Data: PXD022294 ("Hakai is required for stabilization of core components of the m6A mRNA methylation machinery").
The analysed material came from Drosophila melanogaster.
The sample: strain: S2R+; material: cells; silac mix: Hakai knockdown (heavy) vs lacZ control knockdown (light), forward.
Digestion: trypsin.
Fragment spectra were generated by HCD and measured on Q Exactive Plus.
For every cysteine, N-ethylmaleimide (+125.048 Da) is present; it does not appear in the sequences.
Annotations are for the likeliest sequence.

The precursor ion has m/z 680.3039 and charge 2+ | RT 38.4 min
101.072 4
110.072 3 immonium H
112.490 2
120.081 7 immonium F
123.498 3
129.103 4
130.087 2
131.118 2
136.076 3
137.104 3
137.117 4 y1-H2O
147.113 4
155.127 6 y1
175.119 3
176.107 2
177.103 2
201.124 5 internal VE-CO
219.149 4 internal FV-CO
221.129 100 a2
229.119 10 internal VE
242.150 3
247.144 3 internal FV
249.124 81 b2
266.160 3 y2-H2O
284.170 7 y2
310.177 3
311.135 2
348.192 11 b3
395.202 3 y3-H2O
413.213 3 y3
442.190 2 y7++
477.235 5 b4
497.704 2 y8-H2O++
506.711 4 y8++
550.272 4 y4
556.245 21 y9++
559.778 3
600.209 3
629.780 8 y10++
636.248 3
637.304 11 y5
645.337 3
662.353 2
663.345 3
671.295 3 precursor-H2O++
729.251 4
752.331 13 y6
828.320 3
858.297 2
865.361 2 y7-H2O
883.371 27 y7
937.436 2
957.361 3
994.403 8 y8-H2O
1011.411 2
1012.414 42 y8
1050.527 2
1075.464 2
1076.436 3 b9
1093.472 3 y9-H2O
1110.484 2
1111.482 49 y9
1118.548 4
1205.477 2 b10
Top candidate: TFVEMDSHEEK[+8.0142], probability 99%
Mods: a heavy SILAC label on K11
Elemental formula: C51[13C]6H86N12[15N]2O22S
Calculated monoisotopic mass: 1358.5904 Da
Error: +2.1 ppm
Intensity explained: 84%
Bond coverage: 10 of 10
Observed mass: 1358.593 Da
Order taken from the database: none